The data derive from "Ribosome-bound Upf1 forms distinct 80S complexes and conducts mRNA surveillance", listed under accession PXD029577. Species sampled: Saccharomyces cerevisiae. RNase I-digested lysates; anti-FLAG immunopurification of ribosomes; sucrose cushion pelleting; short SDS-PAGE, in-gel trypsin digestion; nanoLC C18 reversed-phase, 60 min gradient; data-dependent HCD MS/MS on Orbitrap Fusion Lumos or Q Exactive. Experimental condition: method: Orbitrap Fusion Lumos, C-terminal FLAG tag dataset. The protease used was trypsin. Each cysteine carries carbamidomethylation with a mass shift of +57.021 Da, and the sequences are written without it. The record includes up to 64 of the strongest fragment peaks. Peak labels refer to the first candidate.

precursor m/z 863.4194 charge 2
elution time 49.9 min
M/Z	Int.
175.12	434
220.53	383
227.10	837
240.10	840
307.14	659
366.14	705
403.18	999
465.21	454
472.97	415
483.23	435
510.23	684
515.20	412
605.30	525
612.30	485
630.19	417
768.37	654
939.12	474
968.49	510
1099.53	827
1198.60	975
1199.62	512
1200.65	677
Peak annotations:
240.10 b2-H2O
307.14 y2
510.23 b5-H2O
605.30 y5
768.37 y6
968.49 y8
1099.53 y9
1198.60 y10
Call: EQGNVVMSLYNLACK - 0.90
Precursor error: +1.0 ppm
Explained intensity: 43%
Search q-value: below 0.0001
Neutral mass: 1724.824 Da
Stretches of unproven order: E1-V5, S8-L9, N11-A13, C14-K15